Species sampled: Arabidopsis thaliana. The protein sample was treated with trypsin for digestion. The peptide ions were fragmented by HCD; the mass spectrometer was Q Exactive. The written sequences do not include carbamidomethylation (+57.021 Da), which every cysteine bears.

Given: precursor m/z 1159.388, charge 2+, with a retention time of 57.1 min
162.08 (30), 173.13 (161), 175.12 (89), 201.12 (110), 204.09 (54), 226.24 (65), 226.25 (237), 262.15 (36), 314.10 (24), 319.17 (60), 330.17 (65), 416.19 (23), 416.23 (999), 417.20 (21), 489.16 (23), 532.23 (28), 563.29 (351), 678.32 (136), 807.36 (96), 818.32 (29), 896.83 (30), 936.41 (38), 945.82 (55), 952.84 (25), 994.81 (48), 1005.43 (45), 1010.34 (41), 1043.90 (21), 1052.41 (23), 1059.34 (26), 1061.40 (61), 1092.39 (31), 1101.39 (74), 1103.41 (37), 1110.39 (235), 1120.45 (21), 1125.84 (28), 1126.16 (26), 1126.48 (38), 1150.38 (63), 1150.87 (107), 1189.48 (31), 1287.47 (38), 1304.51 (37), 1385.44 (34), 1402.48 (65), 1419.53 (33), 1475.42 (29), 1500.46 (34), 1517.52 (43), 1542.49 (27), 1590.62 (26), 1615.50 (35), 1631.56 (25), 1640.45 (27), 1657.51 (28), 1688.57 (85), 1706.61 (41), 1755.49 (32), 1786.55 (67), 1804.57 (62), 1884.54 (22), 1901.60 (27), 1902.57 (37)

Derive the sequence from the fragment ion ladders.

Charge 2+ and m/z 1159.388 put the neutral mass of the precursor at 2316.761 Da.

y fragments, read from the C-terminus, starting with one water and one proton (19.018):
y1 175.12: +156.10 = R
y2 262.15: +87.03 = S
y3 319.17: +57.02 = G
y4 416.23: +97.06 = P
y5 563.29: +147.06 = F
y6 678.32: +115.03 = D
y7 807.36: +129.04 = E
y8 936.41: +129.05 = E
y9 1103.41: +167.00 = S(+79.97)
y? 1385.44: +282.03 = residues left unassigned
y? 1500.46: +115.02 = D
y? 1615.50: +115.04 = D
y? 1786.55: +171.05 = perhaps G + N (order unknown)
Step from the final y ion to the whole peptide (MH+): 531.22 = residues left unassigned

The b ladder begins at 1.007 (a proton) and is read from the N-terminus:
b2 201.12: +200.11 = perhaps L/I + S, or T + V (order unknown)
b3 330.17: +129.05 = E
b4 417.20: +87.03 = S
b5 532.23: +115.03 = D
b? 818.32: +286.09 = residues left unassigned
b? 1640.45: +822.13 = residues left unassigned
b? 1755.49: +115.04 = D
b? 1902.57: +147.08 = F

What the steps support is <gap 200.11>ESD<gap 171.05>DD<gap 282.03>S(+79.97)EEDFPGSR; they leave the rest open.

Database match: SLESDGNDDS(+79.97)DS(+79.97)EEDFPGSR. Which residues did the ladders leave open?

SL weighs 200.116, for the gap of 200.11.
GN weighs 171.064, for the gap of 171.05.
S(+79.97)D weighs 282.025, for the gap of 282.03.
Whole peptide: calculated 2316.758 Da, measured 2316.761.

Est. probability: 99%
Matched peaks: 416.23 is y4 | 563.29 is y5 | 1110.39 is prec-H3PO4++ | 173.13 is a2 | 678.32 is y6 | 201.12 is b2 | 1150.87 is prec-NH3++ | 807.36 is y7 | 175.12 is y1 | 1688.57 is y15-H3PO4 | 1786.55 is y15 | 330.17 is b3 | 1402.48 is y12-H3PO4 | 1150.38 is prec-H2O++ | 1804.57 is b16-H3PO4 | 319.17 is y3 | 945.82 is y17-H3PO4++ | 994.81 is y17++ | 1005.43 is y9-H3PO4 | 1517.52 is y13-H3PO4 | 1010.34 is y18-H3PO4++ | 936.41 is y8 | 1287.47 is y11-H3PO4 | 1902.57 is b16 | 1103.41 is y9 | 262.15 is y2 | 1615.50 is y13 | 1500.46 is y12 | 1385.44 is y11 | 1755.49 is b15 | 818.32 is b8 | 532.23 is b5 | 1657.51 is b15-H3PO4 | 1542.49 is b14-H3PO4 | 1901.60 is y16 | 1640.45 is b14 | 1059.34 is y18++ | 1631.56 is y14-H3PO4 | 1884.54 is b16-H2O | 1120.45 is y10-H3PO4 | 417.20 is b4